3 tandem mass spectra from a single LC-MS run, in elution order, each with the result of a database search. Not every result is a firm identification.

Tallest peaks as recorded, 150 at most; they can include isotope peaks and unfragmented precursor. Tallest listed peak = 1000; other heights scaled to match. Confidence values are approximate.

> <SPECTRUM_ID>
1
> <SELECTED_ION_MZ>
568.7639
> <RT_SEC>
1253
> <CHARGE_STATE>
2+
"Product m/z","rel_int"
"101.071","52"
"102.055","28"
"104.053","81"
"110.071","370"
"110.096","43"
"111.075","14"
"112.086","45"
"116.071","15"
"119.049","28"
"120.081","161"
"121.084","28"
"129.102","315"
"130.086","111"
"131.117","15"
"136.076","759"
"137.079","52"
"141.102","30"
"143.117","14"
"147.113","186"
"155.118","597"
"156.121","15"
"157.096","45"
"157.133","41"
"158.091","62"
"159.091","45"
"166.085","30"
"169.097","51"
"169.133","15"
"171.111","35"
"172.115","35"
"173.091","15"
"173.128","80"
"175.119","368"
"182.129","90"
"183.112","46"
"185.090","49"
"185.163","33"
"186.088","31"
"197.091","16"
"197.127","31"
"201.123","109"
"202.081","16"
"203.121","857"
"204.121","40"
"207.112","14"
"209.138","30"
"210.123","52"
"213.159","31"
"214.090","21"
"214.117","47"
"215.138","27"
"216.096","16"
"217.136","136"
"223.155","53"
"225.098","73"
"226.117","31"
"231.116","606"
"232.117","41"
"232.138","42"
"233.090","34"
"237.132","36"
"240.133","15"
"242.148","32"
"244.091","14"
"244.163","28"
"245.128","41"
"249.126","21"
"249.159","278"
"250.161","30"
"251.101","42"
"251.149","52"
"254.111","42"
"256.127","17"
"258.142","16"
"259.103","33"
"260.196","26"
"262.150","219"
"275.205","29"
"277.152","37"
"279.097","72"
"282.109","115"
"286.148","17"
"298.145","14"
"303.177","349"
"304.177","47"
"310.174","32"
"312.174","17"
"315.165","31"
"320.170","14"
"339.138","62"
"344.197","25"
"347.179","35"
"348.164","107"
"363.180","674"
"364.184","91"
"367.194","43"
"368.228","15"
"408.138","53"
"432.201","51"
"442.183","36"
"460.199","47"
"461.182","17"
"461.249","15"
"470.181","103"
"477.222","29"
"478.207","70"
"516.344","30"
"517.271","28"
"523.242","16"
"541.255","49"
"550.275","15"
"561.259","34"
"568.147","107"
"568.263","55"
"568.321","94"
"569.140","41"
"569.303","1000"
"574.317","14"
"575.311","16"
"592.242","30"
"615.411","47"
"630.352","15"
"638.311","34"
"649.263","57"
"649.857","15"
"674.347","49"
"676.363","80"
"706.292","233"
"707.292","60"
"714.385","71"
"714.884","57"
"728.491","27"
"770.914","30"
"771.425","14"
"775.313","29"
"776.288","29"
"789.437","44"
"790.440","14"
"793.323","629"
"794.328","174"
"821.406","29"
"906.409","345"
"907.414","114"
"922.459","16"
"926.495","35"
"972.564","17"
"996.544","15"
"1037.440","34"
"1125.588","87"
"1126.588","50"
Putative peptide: VMISGGNN[Deamidated]MGR, 80%; else VMISGGN[Deamidated]NMGR, 20%
Same sequence; the site is what is uncertain.
Explained peaks (first sequence):
M immonium 104.05
R-NH3 immonium 112.09
y1-NH3 158.09
y1 175.12
internal SGG 202.08
a2 203.12
b2 231.12
b2 iso1 232.12
y2 232.14
internal ISG-H2O 240.13
internal ISG 258.14
internal ISGG 315.17
b3 344.20
y3 363.18
y3 iso1 364.18
y4-H2O 460.20
y4-NH3 461.18
y4 478.21
y5 592.24
y6 649.26
y7 706.29
y7 iso1 707.29
y8-H2O 775.31
y8-NH3 776.29
y8 793.32
y8 iso1 794.33
y9 906.41
y9 iso1 907.41
y10 1037.44

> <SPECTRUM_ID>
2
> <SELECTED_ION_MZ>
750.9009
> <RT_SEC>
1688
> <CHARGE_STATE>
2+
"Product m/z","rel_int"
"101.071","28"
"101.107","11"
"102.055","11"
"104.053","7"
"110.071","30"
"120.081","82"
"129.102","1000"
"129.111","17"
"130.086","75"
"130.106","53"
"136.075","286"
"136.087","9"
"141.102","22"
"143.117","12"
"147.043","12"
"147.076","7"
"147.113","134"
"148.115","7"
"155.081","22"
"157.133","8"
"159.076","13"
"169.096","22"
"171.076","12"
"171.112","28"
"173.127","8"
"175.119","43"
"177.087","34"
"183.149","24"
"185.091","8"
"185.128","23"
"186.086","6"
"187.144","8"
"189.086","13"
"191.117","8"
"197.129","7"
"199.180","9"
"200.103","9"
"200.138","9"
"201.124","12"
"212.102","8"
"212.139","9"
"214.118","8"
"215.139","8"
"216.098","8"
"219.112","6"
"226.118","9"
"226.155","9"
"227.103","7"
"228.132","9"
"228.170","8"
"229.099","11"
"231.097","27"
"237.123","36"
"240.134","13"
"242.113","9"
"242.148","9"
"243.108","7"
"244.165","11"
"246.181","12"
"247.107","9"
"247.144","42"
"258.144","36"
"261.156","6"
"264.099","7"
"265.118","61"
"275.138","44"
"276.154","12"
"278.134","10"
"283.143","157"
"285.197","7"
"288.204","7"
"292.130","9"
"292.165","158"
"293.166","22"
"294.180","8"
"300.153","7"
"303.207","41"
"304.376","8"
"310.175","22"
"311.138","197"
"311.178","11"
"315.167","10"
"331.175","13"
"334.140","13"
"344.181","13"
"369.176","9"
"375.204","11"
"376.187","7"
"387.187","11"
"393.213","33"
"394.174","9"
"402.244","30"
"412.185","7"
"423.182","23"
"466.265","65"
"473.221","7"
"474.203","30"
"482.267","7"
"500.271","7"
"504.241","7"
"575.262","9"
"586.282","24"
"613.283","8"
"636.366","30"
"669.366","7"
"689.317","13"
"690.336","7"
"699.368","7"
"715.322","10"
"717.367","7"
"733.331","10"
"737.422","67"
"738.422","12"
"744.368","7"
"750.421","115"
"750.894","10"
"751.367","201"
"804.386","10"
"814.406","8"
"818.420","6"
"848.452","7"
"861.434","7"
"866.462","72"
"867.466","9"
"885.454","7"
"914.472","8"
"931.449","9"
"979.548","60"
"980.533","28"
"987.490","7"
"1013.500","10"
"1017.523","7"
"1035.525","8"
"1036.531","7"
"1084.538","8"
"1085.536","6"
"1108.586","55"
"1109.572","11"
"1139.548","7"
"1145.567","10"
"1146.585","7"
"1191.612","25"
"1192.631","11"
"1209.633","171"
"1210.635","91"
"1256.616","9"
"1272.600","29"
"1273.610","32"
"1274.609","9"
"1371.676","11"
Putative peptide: KVSTAQAVEYFEK selected as M+1, 75%
Explained peaks:
Q immonium 101.07
a1 101.11
E immonium 102.06
F immonium 120.08
y1-H2O 129.10
y1-NH3 130.09
y1-H2O iso1 130.11
Y immonium 136.08
y1 147.11
y1 iso1 148.12
b2 228.17
y2-H2O 258.14
y2 276.15
y4 586.28
y5 715.32
y8 1013.50
y9 1084.54
y9 iso1 1085.54
y11 1272.60
y11 iso1 1273.61
y11 iso2 1274.61
y12 1371.68

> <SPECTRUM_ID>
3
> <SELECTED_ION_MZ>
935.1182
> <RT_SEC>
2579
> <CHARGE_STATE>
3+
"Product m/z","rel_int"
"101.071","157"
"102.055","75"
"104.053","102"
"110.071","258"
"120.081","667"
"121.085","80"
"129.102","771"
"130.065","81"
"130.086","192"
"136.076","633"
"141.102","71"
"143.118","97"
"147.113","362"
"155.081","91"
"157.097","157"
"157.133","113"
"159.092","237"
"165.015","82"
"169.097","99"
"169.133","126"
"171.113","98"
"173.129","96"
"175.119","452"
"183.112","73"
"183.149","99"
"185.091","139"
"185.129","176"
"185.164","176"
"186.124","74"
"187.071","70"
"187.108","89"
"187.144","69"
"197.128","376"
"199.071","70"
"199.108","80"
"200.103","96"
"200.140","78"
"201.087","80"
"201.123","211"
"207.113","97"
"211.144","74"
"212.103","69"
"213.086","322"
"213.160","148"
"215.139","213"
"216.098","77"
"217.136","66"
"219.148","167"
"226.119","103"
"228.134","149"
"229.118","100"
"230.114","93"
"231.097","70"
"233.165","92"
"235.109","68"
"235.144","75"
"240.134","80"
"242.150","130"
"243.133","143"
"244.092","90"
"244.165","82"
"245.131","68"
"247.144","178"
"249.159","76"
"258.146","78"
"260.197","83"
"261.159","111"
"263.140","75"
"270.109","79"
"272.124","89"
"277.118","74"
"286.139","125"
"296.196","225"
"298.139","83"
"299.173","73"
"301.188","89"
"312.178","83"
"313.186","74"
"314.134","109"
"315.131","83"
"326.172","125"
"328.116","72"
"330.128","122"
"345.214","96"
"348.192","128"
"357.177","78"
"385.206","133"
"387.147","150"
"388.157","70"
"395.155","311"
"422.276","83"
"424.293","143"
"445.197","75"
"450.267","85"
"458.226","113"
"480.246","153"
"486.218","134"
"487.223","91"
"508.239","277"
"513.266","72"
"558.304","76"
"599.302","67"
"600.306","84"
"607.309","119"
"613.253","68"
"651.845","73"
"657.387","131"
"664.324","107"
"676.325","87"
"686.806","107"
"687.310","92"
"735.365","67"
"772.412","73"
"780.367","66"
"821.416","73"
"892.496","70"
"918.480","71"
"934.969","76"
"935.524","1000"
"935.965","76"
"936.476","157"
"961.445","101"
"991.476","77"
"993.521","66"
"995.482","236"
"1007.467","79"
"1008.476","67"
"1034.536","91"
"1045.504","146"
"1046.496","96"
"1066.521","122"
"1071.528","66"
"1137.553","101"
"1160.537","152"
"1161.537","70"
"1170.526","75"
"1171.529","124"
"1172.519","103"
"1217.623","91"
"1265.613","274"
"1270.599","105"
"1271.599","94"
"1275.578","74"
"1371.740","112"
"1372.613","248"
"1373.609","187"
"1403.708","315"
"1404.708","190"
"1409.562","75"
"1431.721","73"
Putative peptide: unassigned

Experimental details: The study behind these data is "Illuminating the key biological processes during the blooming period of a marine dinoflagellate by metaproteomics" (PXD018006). Material from Prorocentrum donghaiense was analysed. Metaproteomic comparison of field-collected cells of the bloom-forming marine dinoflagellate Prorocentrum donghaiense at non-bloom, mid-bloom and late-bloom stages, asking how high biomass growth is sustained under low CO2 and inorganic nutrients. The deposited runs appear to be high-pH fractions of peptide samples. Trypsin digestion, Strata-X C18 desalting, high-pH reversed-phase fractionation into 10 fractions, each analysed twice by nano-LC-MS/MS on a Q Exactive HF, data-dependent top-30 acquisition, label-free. The sample: material: cells (field phytoplankton); setting: coastal sea, dinoflagellate bloom area; extract: tryptic peptides, high-pH reversed-phase fraction. Protease for the digest: trypsin. Peptides were fragmented with HCD and the spectra were recorded on Q Exactive HF.